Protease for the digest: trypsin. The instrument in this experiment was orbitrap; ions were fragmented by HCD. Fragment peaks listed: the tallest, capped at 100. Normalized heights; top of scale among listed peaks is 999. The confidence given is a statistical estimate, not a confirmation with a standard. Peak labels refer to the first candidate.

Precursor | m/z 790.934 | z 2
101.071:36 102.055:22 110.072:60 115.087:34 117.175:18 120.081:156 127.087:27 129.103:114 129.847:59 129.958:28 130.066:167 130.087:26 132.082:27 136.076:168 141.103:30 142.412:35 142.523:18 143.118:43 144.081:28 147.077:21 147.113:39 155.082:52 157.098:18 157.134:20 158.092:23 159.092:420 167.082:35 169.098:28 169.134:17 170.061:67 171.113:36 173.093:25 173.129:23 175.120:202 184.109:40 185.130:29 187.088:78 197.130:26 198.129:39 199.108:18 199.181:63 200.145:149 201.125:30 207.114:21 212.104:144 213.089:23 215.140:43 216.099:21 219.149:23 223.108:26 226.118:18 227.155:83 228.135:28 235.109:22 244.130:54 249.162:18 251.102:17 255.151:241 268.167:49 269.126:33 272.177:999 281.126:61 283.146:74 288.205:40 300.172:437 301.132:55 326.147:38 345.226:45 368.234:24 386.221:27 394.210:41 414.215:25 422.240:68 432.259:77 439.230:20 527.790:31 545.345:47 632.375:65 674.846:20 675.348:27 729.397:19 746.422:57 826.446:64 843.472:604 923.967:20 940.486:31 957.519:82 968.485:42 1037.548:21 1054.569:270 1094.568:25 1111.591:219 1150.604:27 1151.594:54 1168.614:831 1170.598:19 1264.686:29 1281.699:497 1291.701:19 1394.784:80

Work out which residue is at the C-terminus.
Arginine, i.e. R.

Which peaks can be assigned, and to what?
a2 at 272.18, y12 at 1168.61, y8 at 843.47, y13 at 1281.70, b2 at 300.17, imm(W) at 159.09, y10 at 1054.57, y11 at 1111.59, y1 at 175.12, int(PN) at 212.10, y9 at 957.52, y14 at 1394.78, y4 at 432.26, y8^2 at 422.24, y6 at 632.38, y8-NH3 at 826.45, y7 at 746.42, y12-NH3 at 1151.59, int(GP) at 155.08, y5 at 545.35, y3 at 345.23, int(IG-CO) at 143.12, int(PN-CO) at 184.11, y2 at 288.21, int(NPN) at 326.15, int(IG) at 171.11, int(GPN) at 269.13, y9-NH3 at 940.49, y10^2 at 527.79, int(SL) at 201.13, int(IGG) at 228.14, y12-H2O at 1150.60, int(GP-CO) at 127.09, y11-NH3 at 1094.57, y1-NH3 at 158.09, int(SL-CO) at 173.13, y10-NH3 at 1037.55, y7-NH3 at 729.40

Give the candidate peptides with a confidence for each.
* WLIGGPNPNSLSGIR | high, 99%

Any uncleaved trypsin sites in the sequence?
Zero.

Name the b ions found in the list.
b2.

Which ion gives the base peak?
Identity of m/z 272.177: a2 - the first 2 residues (WL), charge 1+, minus CO.